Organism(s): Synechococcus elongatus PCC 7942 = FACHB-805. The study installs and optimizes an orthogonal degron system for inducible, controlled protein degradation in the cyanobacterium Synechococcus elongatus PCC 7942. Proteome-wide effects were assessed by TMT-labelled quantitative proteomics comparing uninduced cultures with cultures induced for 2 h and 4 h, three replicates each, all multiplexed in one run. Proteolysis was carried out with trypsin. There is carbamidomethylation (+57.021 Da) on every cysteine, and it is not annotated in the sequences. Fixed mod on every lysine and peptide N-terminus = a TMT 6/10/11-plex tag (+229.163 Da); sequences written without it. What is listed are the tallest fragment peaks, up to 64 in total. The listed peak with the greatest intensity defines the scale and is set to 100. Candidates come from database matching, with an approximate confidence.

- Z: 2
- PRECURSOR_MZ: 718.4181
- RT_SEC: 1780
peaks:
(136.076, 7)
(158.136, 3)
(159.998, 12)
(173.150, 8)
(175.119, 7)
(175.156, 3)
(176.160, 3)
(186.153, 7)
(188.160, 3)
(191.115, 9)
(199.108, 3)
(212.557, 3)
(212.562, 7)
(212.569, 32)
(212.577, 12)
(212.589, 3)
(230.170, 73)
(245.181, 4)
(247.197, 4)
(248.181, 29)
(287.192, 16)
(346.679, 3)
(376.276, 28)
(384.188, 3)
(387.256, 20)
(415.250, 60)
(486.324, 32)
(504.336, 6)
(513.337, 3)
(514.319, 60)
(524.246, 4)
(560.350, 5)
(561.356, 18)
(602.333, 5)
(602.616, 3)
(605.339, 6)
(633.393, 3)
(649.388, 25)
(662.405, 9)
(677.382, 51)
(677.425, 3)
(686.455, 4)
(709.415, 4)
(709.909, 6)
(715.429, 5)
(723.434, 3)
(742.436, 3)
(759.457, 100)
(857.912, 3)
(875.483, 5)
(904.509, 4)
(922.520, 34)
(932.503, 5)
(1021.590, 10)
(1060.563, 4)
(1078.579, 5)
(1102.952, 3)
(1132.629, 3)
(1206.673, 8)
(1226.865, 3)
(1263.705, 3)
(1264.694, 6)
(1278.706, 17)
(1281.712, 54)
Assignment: GQVYPTGQK, probability 99%
Mods: only the fixed ones; Precursor error: -1.4 ppm; Share of listed intensity explained: 66%; Protein match: Cytochrome f (petA, Q31NV8); Protein's organism: Synechococcus elongatus; Precursor neutral mass: 1434.822 Da; Stretches of unproven order: none
Fragment annotation:
136.08,immonium Y
199.11,int. PT
230.17,intact tag
287.19,b1
376.28,y1
384.19,int. PTGQ
387.26,a2
415.25,b2
486.32,a3
504.34,y2
514.32,b3
561.36,y3
649.39,a4
662.41,y4
677.38,b4
709.42,precursor-H2O(2+)
709.91,precursor-NH3(2+)
742.44,y5-NH3
759.46,y5
875.48,b6
904.51,y6-H2O
922.52,y6
932.50,b7
1021.59,y7
1060.56,b8
1132.63,y8-NH3